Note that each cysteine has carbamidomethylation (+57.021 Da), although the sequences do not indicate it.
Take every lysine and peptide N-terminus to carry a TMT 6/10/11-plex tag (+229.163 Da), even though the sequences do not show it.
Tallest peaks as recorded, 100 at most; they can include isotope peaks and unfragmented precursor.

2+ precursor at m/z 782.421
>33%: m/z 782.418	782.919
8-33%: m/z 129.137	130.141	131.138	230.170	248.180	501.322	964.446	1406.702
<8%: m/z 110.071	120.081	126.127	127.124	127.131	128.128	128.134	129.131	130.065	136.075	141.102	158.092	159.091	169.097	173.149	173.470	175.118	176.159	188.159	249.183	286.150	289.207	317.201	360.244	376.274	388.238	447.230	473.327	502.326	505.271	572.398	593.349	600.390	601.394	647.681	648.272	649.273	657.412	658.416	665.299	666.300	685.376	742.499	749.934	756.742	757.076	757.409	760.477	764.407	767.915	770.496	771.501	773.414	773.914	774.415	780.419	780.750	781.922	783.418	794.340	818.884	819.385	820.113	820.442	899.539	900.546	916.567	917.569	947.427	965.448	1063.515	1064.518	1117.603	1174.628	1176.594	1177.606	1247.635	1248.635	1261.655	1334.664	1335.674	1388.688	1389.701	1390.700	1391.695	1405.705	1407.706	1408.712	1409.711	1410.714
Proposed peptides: {"SALVGIEW[+31.9898]GSQR": "90%"}
Modifications: dioxidation on W8 | Calculated monoisotopic mass: 1562.8256 Da | Intensity explained: 78% | Bond coverage: 11 of 11 | Protein match: Inositol-1-monophosphatase (CTHT_0038440, G0S8K8) | Location: 171-182
Annotated peaks: 126.127 = tag reporter, 127.124 = tag reporter, 127.131 = tag reporter, 128.128 = tag reporter, 128.134 = tag reporter, 129.131 = tag reporter, 129.137 = tag reporter, 130.141 = tag reporter, 131.138 = tag reporter, 158.092 = y1-NH3, 159.091 = imm W, 175.118 = y1, 230.170 = cleaved tag, 286.150 = y2-NH3, 289.207 = a1, 317.201 = b1, 360.244 = a2, 388.238 = b2, 447.230 = y4, 473.327 = a3, 501.322 = b3, 502.326 = b3 isotope, 572.398 = a4, 600.390 = b4, 601.394 = b4 isotope, 648.272 = y5-NH3, 649.273 = y5-NH3 isotope, 657.412 = b5, 658.416 = b5 isotope, 665.299 = y5, 666.300 = y5 isotope, 742.499 = a6, 770.496 = b6, 771.501 = b6 isotope, 773.414 = precursor-H2O++, 773.914 = precursor-H2O++ isotope, 774.415 = precursor-H2O++ 2nd isotope, 782.418 = precursor++, 782.919 = precursor++ isotope, 783.418 = precursor++ 2nd isotope, 794.340 = y6, 899.539 = b7, 900.546 = b7 isotope, 947.427 = y8-NH3, 964.446 = y8, 965.448 = y8 isotope, 1063.515 = y9, 1064.518 = y9 isotope, 1117.603 = b8, 1174.628 = b9, 1176.594 = y10, 1177.606 = y10 isotope, 1247.635 = y11, 1248.635 = y11 isotope, 1261.655 = b10

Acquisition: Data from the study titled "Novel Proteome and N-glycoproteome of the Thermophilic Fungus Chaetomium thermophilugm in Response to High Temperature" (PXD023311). The sample comes from Thermochaetoides thermophila. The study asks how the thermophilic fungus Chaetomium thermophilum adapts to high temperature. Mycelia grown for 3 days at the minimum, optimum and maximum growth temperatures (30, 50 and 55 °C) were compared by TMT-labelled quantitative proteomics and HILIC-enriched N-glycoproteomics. Proteolysis: trypsin. Instrument used: Q Exactive Plus. Fragmentation used: HCD.